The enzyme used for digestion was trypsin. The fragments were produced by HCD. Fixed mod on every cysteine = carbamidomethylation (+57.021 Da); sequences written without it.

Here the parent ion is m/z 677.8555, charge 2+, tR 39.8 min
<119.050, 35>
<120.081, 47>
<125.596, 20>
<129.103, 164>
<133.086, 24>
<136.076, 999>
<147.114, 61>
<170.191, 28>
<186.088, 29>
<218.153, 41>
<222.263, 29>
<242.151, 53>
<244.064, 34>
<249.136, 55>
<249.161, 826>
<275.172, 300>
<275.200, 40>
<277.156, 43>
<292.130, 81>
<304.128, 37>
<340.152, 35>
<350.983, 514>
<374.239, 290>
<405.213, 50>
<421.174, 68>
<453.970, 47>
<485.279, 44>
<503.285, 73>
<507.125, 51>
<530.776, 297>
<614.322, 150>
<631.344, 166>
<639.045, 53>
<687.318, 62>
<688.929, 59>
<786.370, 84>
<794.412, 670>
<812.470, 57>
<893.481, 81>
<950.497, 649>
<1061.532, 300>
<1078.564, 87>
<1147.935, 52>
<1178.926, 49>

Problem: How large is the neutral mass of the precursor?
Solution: 1353.696 Da; that is (m/z − 1.00728) times 2.

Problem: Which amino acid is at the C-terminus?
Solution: Lysine [K].

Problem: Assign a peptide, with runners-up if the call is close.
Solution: YLQGVYQEVGAK
Confidence in the match: confident, 99%

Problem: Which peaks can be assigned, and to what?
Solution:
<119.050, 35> [unknown]
<120.081, 47> [unknown]
<125.596, 20> [unknown]
<129.103, 164> [y1-H2O+]
<133.086, 24> [unknown]
<136.076, 999> [Y immonium]
<147.114, 61> [y1+]
<170.191, 28> [unknown]
<186.088, 29> [int. QG]
<218.153, 41> [y2+]
<222.263, 29> [unknown]
<242.151, 53> [int. LQ]
<244.064, 34> [unknown]
<249.136, 55> [unknown]
<249.161, 826> [a2+]
<275.172, 300> [y3+]
<275.200, 40> [unknown]
<277.156, 43> [b2+]
<292.130, 81> [int. YQ]
<304.128, 37> [unknown]
<340.152, 35> [unknown]
<350.983, 514> [unknown]
<374.239, 290> [y4+]
<405.213, 50> [b3+]
<421.174, 68> [int. YQE]
<453.970, 47> [unknown]
<485.279, 44> [y5-H2O+]
<503.285, 73> [y5+]
<507.125, 51> [unknown]
<530.776, 297> [y10-H2O++]
<614.322, 150> [y6-NH3+]
<631.344, 166> [y6+]
<639.045, 53> [unknown]
<687.318, 62> [unknown]
<688.929, 59> [unknown]
<786.370, 84> [unknown]
<794.412, 670> [y7+]
<812.470, 57> [unknown]
<893.481, 81> [y8+]
<950.497, 649> [y9+]
<1061.532, 300> [y10-NH3+]
<1078.564, 87> [y10+]
<1147.935, 52> [unknown]
<1178.926, 49> [unknown]